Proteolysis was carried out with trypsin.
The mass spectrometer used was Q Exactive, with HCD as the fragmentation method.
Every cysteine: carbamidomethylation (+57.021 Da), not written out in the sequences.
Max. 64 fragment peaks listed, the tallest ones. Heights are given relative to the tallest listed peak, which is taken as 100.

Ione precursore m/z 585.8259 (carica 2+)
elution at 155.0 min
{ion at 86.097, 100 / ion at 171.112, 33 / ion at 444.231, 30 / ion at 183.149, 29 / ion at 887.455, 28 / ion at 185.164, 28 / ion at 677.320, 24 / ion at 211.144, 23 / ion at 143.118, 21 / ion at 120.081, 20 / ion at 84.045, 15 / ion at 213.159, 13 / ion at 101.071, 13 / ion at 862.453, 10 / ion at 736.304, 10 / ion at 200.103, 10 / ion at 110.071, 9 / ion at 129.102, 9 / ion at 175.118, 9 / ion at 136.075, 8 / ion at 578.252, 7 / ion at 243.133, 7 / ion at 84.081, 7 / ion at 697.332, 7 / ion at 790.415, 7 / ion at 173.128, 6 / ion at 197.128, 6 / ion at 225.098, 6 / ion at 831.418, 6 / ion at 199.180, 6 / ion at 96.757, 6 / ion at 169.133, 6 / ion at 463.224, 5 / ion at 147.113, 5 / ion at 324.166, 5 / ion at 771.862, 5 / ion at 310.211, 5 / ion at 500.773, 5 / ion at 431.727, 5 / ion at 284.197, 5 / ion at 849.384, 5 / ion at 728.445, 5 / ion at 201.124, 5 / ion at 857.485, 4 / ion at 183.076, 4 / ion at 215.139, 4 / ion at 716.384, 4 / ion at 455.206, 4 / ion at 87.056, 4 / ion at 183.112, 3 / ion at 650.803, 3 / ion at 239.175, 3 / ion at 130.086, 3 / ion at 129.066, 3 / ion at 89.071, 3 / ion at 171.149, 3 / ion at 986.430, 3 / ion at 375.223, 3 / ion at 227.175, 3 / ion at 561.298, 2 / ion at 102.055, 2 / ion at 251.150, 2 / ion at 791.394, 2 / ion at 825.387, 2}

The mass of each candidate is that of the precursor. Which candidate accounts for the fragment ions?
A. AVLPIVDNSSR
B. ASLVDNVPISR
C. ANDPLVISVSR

A.

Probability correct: 99%
Peaks accounted for: 86.097 immonium L/I | 171.112 b2 | 444.231 y8 2+ | 183.149 int LP-CO | 887.455 y8 | 185.164 int VL-CO | 677.320 y6 | 211.144 int LP | 143.118 a2 | 213.159 int VL | 175.118 y1 | 578.252 y5 | 463.224 y4 | 310.211 int VLP | 500.773 y9 2+ | 284.197 b3 | 87.056 immonium N